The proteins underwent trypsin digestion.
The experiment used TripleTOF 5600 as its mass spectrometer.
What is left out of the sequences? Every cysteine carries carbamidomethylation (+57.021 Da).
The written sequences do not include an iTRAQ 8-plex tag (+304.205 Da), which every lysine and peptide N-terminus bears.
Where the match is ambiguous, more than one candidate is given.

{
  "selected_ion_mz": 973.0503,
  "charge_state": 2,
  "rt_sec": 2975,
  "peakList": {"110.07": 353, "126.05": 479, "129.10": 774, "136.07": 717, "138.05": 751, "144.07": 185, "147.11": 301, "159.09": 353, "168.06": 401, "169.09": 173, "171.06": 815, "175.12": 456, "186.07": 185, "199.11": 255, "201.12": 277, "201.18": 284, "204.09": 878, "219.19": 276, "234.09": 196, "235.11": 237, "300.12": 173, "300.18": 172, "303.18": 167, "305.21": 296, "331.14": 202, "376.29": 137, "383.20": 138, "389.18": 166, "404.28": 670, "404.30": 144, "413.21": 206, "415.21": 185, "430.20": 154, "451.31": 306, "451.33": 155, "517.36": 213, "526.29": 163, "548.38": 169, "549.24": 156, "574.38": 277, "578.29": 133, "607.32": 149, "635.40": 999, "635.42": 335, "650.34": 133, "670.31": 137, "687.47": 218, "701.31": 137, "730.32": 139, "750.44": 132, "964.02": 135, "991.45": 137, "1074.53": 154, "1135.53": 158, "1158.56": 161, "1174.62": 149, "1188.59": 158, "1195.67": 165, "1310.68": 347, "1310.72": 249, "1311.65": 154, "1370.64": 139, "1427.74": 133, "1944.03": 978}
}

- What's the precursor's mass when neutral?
  Take the m/z, subtract 1.00728, multiply what remains by 2, and you get 1944.086 Da.

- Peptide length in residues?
  The peptide is 12 residues long.

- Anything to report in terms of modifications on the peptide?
  No reportable modification.

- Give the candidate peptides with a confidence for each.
  VLGITEMFDPSK - 99%

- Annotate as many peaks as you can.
  y1 = 451.31, y3 = 635.40, y4 = 750.44, b1 = 404.28, b2 = 517.36, b3 = 574.38, b4 = 687.47, b8 = 1195.67, b9 = 1310.68, a1 = 376.29, precursor-H2O++ = 964.02, intact tag = 305.21

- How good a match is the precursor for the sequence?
  Computed m/z 973.0499, giving +0.5 ppm error.

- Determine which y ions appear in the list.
  y1, y3 and y4.